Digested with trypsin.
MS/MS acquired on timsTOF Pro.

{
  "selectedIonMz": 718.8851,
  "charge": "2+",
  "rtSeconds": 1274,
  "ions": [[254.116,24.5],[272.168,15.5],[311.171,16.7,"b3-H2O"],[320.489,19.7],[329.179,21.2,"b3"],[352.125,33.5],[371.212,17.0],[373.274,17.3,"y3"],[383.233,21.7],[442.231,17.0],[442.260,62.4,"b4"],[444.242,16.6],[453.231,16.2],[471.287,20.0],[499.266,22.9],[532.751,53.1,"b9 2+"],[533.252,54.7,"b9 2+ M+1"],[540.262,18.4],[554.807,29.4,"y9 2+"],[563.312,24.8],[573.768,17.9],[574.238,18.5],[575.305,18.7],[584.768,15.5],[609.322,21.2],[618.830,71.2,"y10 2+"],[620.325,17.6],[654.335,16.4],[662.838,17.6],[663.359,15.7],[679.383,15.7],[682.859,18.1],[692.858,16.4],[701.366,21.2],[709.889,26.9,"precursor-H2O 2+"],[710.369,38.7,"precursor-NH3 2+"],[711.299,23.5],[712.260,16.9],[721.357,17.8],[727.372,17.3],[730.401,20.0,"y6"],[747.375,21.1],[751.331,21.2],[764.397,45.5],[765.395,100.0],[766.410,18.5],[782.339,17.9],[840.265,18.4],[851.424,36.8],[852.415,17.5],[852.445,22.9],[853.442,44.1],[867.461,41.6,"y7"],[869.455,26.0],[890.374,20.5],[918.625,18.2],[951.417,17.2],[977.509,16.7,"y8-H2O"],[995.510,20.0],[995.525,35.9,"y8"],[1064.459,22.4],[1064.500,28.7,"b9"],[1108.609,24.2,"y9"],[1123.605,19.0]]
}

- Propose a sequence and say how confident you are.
  ISQLQHENNILK
Reliability: high, 98%